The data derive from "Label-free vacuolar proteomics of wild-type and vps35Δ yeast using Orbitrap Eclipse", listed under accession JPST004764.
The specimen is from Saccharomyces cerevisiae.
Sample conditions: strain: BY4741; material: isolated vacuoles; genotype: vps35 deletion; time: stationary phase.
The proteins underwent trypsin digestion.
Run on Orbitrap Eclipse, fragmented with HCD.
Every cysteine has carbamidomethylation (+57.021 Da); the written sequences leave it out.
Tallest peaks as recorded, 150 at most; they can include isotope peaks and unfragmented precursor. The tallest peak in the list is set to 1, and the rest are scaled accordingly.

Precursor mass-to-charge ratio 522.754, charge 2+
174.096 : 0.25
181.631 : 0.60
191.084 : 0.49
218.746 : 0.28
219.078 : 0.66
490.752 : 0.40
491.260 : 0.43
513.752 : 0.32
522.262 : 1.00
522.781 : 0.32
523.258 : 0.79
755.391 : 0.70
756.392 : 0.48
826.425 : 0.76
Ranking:
  M(ox)AAGSYLTSK 0.60
Precursor neutral mass: 1043.493 Da
Peaks accounted for: y7 755.391, y8 826.425, b2 219.078, a2 191.084, prec-H2O^2 513.752, y7 13C 756.392